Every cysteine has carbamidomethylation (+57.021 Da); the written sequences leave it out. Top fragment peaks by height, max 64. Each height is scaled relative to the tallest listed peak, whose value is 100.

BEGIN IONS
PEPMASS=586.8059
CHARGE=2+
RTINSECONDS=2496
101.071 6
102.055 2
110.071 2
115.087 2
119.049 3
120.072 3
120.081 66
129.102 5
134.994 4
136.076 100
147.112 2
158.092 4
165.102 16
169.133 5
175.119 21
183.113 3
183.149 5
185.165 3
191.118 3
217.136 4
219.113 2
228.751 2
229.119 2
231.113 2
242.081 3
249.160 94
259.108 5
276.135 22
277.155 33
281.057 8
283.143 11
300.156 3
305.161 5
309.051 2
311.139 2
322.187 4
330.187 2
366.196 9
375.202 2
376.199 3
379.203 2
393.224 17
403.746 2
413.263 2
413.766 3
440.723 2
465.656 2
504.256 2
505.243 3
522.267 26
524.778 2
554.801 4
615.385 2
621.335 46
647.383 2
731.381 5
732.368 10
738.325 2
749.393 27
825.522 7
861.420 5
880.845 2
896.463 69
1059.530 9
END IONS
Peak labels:
ion	m/z
y1+ +R	175.119
y2+ +F	322.187
y3+ +A	393.224
y4+ +E	522.267
y5+ +V	621.335
y6+ +Q	749.393
y6++	375.202
y7+ +F	896.463
y8+ +Y	1059.530
b2+ +LY	277.155
y1-NH3+	158.092
y2-NH3+	305.161
y3-NH3+	376.199
y4-H2O+	504.256
y4-NH3+	505.243
y6-H2O+	731.381
y6-NH3+	732.368
y6-H2O++	366.196
a2+	249.160
AF-CO internal	191.118
AF internal	219.113
VE internal	229.119
FQ internal	276.135
YF-CO internal	283.143
VEA internal	300.156
YF internal	311.139
imm. Q	101.071
imm. E	102.055
imm. F	120.081
imm. Y	136.076
Best match: LYFQVEAFR
Chance of being right: 99%
Modified residues: none; Calculated mass: 1171.6026 Da; Error: -4.6 ppm; Bonds covered: 8 of 8; From protein: Zona pellucida sperm-binding protein 3 (LOC100380781, A0A1S3KPB9); Location: 318-326; Taxon: Salmo salar; Order not shown by the fragments: none

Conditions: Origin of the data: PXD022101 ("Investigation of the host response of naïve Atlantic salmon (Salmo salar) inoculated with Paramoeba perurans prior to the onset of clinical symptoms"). Species: Salmo salar. Conditions of this sample: material: blood serum. Protein cleavage by trypsin. The peptide ions were fragmented by HCD; the mass spectrometer was Q Exactive.